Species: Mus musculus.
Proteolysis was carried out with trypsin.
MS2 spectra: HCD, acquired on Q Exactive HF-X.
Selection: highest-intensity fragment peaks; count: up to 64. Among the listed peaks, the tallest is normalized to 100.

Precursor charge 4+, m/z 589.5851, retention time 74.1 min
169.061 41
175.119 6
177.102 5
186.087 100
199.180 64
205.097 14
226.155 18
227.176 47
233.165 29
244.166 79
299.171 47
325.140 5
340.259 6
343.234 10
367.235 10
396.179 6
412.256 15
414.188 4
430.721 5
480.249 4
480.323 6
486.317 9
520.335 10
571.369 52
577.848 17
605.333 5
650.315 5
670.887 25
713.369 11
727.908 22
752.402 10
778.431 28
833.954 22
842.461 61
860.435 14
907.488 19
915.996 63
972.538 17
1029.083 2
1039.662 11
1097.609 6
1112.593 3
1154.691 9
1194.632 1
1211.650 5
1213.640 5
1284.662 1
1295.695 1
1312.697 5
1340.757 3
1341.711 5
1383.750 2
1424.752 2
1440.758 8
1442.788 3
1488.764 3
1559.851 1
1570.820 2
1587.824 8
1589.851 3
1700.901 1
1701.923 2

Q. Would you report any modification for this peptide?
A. Modifications to report: none.

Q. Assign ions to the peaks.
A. y2+ +PK (244.17), y3+ +V (343.23), y9+ (1039.66), y9++ (520.34), y10+ +D (1154.69), y10++ (577.85), y11+ +W (1340.76), y11++ (670.89), y12++ +N (727.91), y13++ +T (778.43), y15++ +GA (842.46), y16++ +F (916.00), y17++ +I (972.54), y18++ +L (1029.08), b2+ +GQ (186.09), b3+ +L (299.17), b4+ +L (412.26), y2-H2O+ (226.16), y15-NH3++ (833.95), y16-NH3++ (907.49), b2-NH3+ (169.06), internal FG-CO (177.10), internal LL-CO (199.18), internal FG (205.10), internal LL (227.18), internal LLI (340.26)

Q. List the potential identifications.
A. GQLLIFGATNWDLIGRKEVPK
Confidence: 0.99

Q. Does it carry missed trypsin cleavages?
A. Cleavage did not occur after R16 and K17; the total is 2.

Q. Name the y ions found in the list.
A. y2, y3, y9, y10, y11, y12, y13, y15, y16, y17 and y18.